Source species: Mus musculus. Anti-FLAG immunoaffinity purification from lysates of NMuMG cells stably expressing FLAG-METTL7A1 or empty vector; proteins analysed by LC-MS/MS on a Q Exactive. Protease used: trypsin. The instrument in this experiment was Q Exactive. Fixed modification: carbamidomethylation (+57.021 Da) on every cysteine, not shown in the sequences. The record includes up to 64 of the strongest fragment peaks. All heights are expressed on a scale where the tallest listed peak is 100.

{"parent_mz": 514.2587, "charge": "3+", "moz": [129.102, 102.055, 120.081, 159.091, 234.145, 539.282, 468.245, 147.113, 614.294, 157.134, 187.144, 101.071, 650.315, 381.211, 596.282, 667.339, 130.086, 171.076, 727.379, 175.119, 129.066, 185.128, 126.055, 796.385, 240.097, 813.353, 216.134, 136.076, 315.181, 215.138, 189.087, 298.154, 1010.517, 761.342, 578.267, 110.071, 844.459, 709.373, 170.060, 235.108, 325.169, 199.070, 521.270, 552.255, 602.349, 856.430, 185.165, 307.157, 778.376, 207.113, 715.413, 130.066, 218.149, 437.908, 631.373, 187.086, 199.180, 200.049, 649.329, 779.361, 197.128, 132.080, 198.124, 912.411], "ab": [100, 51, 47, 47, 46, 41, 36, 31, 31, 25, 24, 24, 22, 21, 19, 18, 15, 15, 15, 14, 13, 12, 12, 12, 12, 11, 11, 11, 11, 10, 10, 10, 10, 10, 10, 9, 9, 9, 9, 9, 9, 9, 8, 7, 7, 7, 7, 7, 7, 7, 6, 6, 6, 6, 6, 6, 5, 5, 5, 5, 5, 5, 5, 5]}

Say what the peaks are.
m/z 101.071: imm(Q)
m/z 102.055: a1
m/z 120.081: imm(F)
m/z 129.102: y1-H2O
m/z 130.086: y1-NH3
m/z 147.113: y1
m/z 159.091: imm(W)
m/z 187.144: int. TI-CO
m/z 189.087: a2
m/z 197.128: int. TI-H2O
m/z 199.070: b2-H2O
m/z 207.113: int. SF-CO
m/z 215.138: int. TI
m/z 216.134: y2-H2O
m/z 234.145: y2
m/z 235.108: int. SF
m/z 315.181: int. WK
m/z 325.169: y6-H2O++
m/z 381.211: y3
m/z 468.245: y4
m/z 521.270: y5-H2O
m/z 539.282: y5
m/z 614.294: b5-H2O
m/z 649.329: y6-H2O
m/z 650.315: y6-NH3
m/z 667.339: y6
m/z 727.379: b6-H2O
m/z 778.376: y7-H2O
m/z 779.361: y7-NH3
m/z 796.385: y7
m/z 1010.517: y9

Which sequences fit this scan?
ESWKTIEQASFSK (confidence 99%)

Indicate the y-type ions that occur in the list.
y1, y2, y3, y4, y5, y6, y7 and y9.

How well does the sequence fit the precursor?
The deviation from the calculated m/z of 514.2596 is -1.7 ppm.

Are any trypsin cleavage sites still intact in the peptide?
The missed-cleavage count is 1, with no cut after K4.